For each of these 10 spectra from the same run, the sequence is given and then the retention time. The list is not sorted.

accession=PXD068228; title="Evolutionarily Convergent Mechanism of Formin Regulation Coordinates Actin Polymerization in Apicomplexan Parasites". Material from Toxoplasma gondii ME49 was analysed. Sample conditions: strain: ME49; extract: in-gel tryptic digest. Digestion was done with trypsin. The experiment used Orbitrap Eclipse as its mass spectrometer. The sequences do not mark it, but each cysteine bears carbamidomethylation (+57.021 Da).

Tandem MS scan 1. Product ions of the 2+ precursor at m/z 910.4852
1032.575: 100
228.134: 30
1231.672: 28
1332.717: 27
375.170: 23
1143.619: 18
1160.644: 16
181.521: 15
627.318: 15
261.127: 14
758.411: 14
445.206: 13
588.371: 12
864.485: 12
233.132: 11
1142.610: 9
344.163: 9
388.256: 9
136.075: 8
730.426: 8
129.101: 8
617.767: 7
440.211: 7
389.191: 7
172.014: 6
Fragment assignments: 388.256 (y3 +LQK) | 588.371 (y5 +SL) | 864.485 (y7 +FE) | 1032.575 (y9 +PA) | 1160.644 (y10 +Q) | 1231.672 (y11 +A) | 1332.717 (y12 +T) | 228.134 (b2 +VQ) | 375.170 (b3 +M(+15.99)) | 129.101 (y1-H2O) | 233.132 (internal M(+15.99)L-CO) | 261.127 (internal M(+15.99)L) | 445.206 (internal PAFE)
Peptide call: VQM(+15.99)LTAQPAFESLLQK
Confidence: 0.99
tR = 84.2 min

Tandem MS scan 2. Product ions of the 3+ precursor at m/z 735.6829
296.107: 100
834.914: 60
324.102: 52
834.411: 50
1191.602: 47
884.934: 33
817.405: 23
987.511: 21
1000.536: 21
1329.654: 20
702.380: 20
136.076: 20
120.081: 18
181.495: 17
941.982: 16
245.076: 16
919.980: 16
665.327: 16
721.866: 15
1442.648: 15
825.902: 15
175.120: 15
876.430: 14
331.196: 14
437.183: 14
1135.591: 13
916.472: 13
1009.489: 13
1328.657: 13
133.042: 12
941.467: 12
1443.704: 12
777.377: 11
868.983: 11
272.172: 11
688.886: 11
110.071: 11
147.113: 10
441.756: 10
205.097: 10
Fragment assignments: 175.120 (y1 +R) | 272.172 (y2 +P) | 702.380 (y6) | 817.405 (y7 +D) | 916.472 (y8 +V) | 987.511 (y9 +A) | 1191.602 (y11 +GF) | 1328.657 (y12 +H) | 721.866 (y13 2+ +N) | 834.411 (y15 2+ +PQ) | 884.934 (y16 2+ +T) | 941.467 (y17 2+ +I) | 324.102 (b2 +CY) | 437.183 (b3 +I) | 777.377 (y14-NH3 2+) | 825.902 (y15-NH3 2+) | 876.430 (y16-NH3 2+) | 133.042 (a1) | 296.107 (a2) | 205.097 (internal GF) | 245.076 (internal DE) | 110.071 (immonium H) | 120.081 (immonium F) | 136.076 (immonium Y) | 834.914 (y15 2+ isotope) | 1329.654 (y12 isotope)
Peptide call: CYITPQNHGFAVDESTLPR
Confidence: 0.99
tR = 65.0 min

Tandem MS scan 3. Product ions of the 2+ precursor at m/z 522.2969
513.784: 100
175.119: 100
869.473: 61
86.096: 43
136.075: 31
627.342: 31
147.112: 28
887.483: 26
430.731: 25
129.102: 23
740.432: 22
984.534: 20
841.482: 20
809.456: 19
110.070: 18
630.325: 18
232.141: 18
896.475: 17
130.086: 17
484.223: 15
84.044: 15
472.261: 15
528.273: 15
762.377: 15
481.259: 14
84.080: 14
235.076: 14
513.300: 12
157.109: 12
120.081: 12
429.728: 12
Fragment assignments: 175.119 (y1 +R) | 887.483 (y7) | 528.273 (b4) | 627.342 (b5 +V) | 740.432 (b6 +L) | 869.473 (b7 +E) | 157.109 (y1-H2O) | 841.482 (a7) | 513.784 (precursor-NH3 2+) | 84.044 (immonium E-H2O) | 86.096 (immonium L/I)
Peptide call: REELVLER
Confidence: 0.98
tR = 23.5 min

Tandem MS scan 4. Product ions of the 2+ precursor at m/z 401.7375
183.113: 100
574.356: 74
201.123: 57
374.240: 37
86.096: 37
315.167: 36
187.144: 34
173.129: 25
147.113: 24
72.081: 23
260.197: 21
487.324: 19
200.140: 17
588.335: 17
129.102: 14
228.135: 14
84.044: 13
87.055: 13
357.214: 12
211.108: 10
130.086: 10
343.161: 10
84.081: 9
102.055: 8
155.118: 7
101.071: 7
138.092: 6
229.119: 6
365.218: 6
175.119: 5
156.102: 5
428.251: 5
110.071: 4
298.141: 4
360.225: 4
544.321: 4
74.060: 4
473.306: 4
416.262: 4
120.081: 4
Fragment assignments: 147.113 (y1 +K) | 260.197 (y2 +I) | 374.240 (y3 +N) | 487.324 (y4 +L) | 574.356 (y5 +S) | 229.119 (b2 +EV) | 129.102 (y1-H2O) | 130.086 (y1-NH3) | 357.214 (y3-NH3) | 211.108 (b2-H2O) | 298.141 (b3-H2O) | 102.055 (a1) | 201.123 (a2) | 200.140 (internal LN-CO) | 228.135 (internal LN) | 315.167 (internal SLN) | 428.251 (internal SLNI) | 72.081 (immonium V) | 84.044 (immonium E-H2O) | 84.081 (immonium K-NH3) | 86.096 (immonium L/I) | 87.055 (immonium N)
Peptide call: EVSLNIK
Confidence: 0.99
tR = 34.3 min

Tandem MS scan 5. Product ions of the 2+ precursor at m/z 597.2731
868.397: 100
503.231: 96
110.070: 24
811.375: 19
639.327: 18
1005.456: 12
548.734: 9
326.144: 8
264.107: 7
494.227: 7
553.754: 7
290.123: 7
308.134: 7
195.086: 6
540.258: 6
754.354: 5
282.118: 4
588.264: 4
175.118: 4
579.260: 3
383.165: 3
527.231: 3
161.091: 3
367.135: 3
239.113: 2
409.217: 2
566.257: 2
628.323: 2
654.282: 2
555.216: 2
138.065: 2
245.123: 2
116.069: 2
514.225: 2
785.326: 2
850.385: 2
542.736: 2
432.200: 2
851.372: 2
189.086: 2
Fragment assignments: 175.118 (y1 +R) | 409.217 (y3 +FS) | 540.258 (y4 +M) | 639.327 (y5 +V) | 754.354 (y6 +D) | 811.375 (y7 +G) | 868.397 (y8 +G) | 1005.456 (y9 +H) | 503.231 (y9 2+) | 553.754 (y10 2+ +T) | 189.086 (b2 +ST) | 326.144 (b3 +H) | 383.165 (b4 +G) | 555.216 (b6 +GD) | 654.282 (b7 +V) | 785.326 (b8 +M) | 245.123 (y2-NH3) | 850.385 (y8-H2O) | 851.372 (y8-NH3) | 494.227 (y9-H2O 2+) | 308.134 (b3-H2O) | 161.091 (a2) | 588.264 (precursor-H2O 2+) | 195.086 (internal HG) | 239.113 (internal TH) | 367.135 (internal HGGD) | 110.070 (immonium H)
Peptide call: STHGGDVMFSR
Confidence: 0.99
tR = 18.8 min

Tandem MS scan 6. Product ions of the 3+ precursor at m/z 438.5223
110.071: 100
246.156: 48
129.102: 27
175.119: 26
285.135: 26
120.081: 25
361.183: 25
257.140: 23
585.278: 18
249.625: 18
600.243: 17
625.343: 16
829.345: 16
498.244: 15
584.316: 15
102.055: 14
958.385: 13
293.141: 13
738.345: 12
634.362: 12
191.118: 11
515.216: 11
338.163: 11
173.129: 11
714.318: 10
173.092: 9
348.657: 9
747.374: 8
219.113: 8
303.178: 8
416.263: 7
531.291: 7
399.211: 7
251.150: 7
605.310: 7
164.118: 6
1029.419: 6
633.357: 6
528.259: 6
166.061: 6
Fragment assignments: 175.119 (y1 +R) | 246.156 (y2 +A) | 361.183 (y3 +D) | 498.244 (y4 +H) | 249.625 (y4 2+) | 585.278 (y5 +S) | 293.141 (y5 2+) | 714.318 (y6 +E) | 829.345 (y7 +D) | 958.385 (y8 +E) | 1029.419 (y9 +A) | 515.216 (y9 2+) | 285.135 (b2 +HF) | 600.243 (b5 +AED) | 348.657 (y6-H2O 2+) | 338.163 (b3-H2O) | 257.140 (a2) | 191.118 (internal FA-CO) | 219.113 (internal FA) | 102.055 (immonium E) | 110.071 (immonium H) | 120.081 (immonium F)
Peptide call: HFAEDESHDAR
Confidence: 0.99
tR = 11.6 min

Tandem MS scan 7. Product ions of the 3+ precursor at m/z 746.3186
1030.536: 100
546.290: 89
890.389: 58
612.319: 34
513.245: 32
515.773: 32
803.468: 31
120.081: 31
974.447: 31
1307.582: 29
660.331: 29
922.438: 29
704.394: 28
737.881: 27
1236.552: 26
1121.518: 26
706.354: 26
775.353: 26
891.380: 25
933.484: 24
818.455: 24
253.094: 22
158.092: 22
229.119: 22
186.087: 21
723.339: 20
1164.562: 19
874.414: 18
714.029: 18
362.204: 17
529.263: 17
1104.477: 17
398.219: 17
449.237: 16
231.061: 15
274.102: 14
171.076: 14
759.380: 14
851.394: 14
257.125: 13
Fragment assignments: 362.204 (y3 +NTK) | 449.237 (y4 +S) | 546.290 (y5 +P) | 660.331 (y6 +N) | 775.353 (y7 +D) | 890.389 (y8 +D) | 398.219 (b3 +FLH) | 513.245 (b4 +D) | 257.125 (b4 2+) | 612.319 (b5 +V) | 759.380 (b6 +F) | 874.414 (b7 +D) | 1104.477 (b9 +DD) | 529.263 (y5-NH3) | 120.081 (immonium F)
Peptide call: FLHDVFDDDNEDDNPSNTK
Confidence: 0.90
tR = 58.1 min

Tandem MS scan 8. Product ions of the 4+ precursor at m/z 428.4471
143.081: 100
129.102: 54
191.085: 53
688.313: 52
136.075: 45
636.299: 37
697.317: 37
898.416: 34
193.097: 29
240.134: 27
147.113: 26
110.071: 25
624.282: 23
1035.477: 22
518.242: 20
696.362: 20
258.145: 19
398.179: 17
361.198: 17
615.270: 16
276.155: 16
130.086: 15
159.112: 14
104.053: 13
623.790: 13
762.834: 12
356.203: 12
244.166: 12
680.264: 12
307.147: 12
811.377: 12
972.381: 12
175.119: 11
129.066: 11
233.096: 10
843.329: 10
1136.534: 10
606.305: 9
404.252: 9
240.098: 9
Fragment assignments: 147.113 (y1 +K) | 276.155 (y2 +E) | 404.252 (y3 +K) | 696.362 (y5 +YE) | 811.377 (y6 +D) | 898.416 (y7 +S) | 1035.477 (y8 +H) | 518.242 (y8 2+) | 1136.534 (y9 +T) | 697.317 (y11 2+ +EQ) | 762.834 (y12 2+ +M) | 129.102 (y1-H2O) | 130.086 (y1-NH3) | 258.145 (y2-H2O) | 623.790 (y10-H2O 2+) | 624.282 (y10-NH3 2+) | 688.313 (y11-H2O 2+) | 398.179 (b7-H2O 2+) | 159.112 (a2) | 104.053 (immonium M) | 110.071 (immonium H) | 136.075 (immonium Y)
Peptide call: VSMEQTHSDYEKEK
Confidence: 0.99
tR = 14.4 min

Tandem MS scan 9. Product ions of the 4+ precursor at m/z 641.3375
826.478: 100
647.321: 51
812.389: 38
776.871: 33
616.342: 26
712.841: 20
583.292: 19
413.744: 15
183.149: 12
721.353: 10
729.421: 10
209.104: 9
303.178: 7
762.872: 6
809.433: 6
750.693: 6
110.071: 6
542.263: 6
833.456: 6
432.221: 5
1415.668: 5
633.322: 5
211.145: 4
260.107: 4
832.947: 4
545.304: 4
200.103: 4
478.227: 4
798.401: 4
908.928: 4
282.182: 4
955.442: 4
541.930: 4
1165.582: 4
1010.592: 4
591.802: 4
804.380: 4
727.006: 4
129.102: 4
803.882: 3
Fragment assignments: 303.178 (y2 +QR) | 432.221 (y3 +E) | 545.304 (y4 +L) | 616.342 (y5 +A) | 729.421 (y6 +I) | 826.478 (y7 +P) | 413.744 (y7 2+) | 1010.592 (y9 +AI) | 209.104 (b2 +HA) | 955.442 (b8) | 478.227 (b8 2+) | 1165.582 (b10 +PI) | 583.292 (b10 2+) | 647.321 (b11 2+ +Q) | 712.841 (b12 2+ +M) | 776.871 (b13 2+ +Q) | 812.389 (b14 2+ +A) | 541.930 (b14 3+) | 803.882 (b14-NH3 2+) | 183.149 (internal PI-CO) | 200.103 (internal QA) | 211.145 (internal PI) | 260.107 (internal QM) | 282.182 (internal AIP) | 110.071 (immonium H) | 542.263 (b14 3+ isotope) | 804.380 (b14-NH3 2+ isotope)
Peptide call: HANYDRPTPIQMQAIPIALEQR
Confidence: 0.99
tR = 75.3 min

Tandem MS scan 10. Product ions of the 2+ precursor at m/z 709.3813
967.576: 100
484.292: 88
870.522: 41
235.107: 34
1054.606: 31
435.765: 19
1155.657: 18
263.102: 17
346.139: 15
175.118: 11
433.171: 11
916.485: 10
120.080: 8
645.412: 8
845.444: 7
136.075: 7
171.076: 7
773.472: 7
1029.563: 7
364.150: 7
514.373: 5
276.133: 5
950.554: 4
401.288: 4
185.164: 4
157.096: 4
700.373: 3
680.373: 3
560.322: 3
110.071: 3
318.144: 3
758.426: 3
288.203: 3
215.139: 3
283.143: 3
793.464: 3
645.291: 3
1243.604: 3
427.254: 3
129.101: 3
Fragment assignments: 175.118 (y1 +R) | 288.203 (y2 +I) | 401.288 (y3 +I) | 514.373 (y4 +I) | 645.412 (y5 +M) | 773.472 (y6 +Q) | 870.522 (y7 +P) | 435.765 (y7 2+) | 967.576 (y8 +P) | 484.292 (y8 2+) | 1054.606 (y9 +S) | 1155.657 (y10 +T) | 263.102 (b2 +DF) | 364.150 (b3 +T) | 645.291 (b6 +SPP) | 427.254 (y7-NH3 2+) | 950.554 (y8-NH3) | 346.139 (b3-H2O) | 433.171 (b4-H2O) | 235.107 (a2) | 700.373 (precursor-H2O 2+) | 120.080 (immonium F)
Peptide call: DFTSPPQMIIIR
Confidence: 0.99
tR = 86.5 min